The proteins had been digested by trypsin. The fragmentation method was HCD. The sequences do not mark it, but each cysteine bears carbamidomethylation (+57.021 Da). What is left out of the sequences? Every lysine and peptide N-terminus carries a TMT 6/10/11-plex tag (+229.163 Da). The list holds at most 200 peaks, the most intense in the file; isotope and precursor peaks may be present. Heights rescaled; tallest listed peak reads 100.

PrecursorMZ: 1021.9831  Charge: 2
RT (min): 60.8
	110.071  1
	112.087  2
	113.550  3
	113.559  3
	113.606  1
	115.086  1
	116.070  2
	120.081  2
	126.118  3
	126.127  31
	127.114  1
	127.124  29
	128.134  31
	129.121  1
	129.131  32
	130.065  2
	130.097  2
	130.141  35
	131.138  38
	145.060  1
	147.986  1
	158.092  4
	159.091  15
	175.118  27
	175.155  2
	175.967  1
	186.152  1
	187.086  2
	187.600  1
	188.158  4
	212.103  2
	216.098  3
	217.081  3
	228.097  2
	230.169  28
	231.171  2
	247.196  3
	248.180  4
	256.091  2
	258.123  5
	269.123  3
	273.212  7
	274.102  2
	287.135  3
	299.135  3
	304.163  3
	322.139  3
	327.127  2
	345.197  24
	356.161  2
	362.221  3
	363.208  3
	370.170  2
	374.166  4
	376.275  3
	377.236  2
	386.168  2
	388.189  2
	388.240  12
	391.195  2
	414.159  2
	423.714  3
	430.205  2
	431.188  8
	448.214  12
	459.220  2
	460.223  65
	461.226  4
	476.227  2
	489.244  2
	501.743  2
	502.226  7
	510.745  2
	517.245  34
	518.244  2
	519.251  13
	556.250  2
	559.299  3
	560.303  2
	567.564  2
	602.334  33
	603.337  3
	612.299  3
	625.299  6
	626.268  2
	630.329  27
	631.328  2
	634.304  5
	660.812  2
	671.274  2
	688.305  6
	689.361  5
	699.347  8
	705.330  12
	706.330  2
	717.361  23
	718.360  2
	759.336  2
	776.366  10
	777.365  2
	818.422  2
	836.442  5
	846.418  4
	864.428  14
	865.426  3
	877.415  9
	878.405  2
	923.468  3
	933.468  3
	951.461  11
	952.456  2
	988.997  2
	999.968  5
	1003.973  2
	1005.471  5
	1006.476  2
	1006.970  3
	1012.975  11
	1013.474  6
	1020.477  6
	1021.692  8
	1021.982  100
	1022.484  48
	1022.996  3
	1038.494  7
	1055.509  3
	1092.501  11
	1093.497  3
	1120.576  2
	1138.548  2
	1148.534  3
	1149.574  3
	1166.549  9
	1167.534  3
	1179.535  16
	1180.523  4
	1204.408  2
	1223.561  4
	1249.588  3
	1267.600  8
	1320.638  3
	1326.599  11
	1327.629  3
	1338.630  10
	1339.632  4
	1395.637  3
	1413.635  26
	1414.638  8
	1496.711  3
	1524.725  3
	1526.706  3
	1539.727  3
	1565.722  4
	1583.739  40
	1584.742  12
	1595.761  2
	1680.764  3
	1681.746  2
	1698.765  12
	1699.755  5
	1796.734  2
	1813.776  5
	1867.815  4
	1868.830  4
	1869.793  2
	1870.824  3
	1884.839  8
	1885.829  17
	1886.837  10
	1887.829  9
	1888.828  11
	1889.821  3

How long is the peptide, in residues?
17 residues.

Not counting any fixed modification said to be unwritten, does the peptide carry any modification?
No, none to report.

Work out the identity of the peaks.
1021.982: precursor 2+; 460.223: b2; 1022.484: precursor 2+ M+1; 1583.739: y15; 131.138: reporter ion; 130.141: reporter ion; 517.245: b3; 602.334: a4; 129.131: reporter ion; 128.134: reporter ion; 126.127: reporter ion; 127.124: reporter ion; 230.169: cleaved tag; 175.118: y1; 630.329: b4; 1413.635: y13; 345.197: b1; 717.361: b5; 1179.535: y11; 159.091: W immonium; 864.428: b6; 519.251: y5; 1698.765: y16; 705.330: y6; 1584.742: y15 M+1; 448.214: y4; 1326.599: y12; 1012.975: precursor-H2O 2+; 1092.501: y10; 951.461: b7; 1338.630: b11; 776.366: y7; 877.415: y8; 1166.549: b9; 1267.600: b10; 1414.638: y13 M+1; 431.188: y4-NH3; 699.347: b5-H2O; 1038.494: b8; 502.226: y5-NH3; 688.305: y6-NH3; 1013.474: precursor-H2O 2+ M+1; 1005.471: y9; 689.361: a5; 258.123: internal AW; 1699.755: y16 M+1; 846.418: b6-H2O; 158.092: y1-NH3; 461.226: b2 M+1; 1565.722: y15-H2O; 1339.632: b11 M+1; 374.166: y3-NH3; 1249.588: b10-H2O; 923.468: a7; 304.163: y2; 1093.497: y10 M+1; 1524.725: b12; 603.337: a4 M+1; 216.098: internal SQ; 1526.706: y14; 865.426: b6 M+1; 322.139: internal SFS; 1496.711: a12; 1148.534: b9-H2O; 287.135: y2-NH3; 1680.764: y16-H2O; 1395.637: y13-H2O; 217.081: internal SE; 126.118: reporter ion; 391.195: y3; 256.091: internal GSE-H2O; 1595.761: b13; 1006.476: y9 M+1; 430.205: y4-H2O; 706.330: y6 M+1; 1138.548: a9; 489.244: a3; 718.360: b5 M+1; 518.244: b3 M+1; 1681.746: y16-NH3; 777.365: y7 M+1; 112.087: R-NH3 immonium; 120.081: F immonium; 952.456: b7 M+1; 631.328: b4 M+1; 274.102: internal GSE; 759.336: y7-NH3; 231.171: cleaved tag M+1; 145.060: internal GS

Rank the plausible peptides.
DDGISFSSQTAWAGSER (0.99)

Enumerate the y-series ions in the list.
y1, y2, y3, y4, y5, y6, y7, y8, y9, y10, y11, y12, y13, y14, y15 and y16.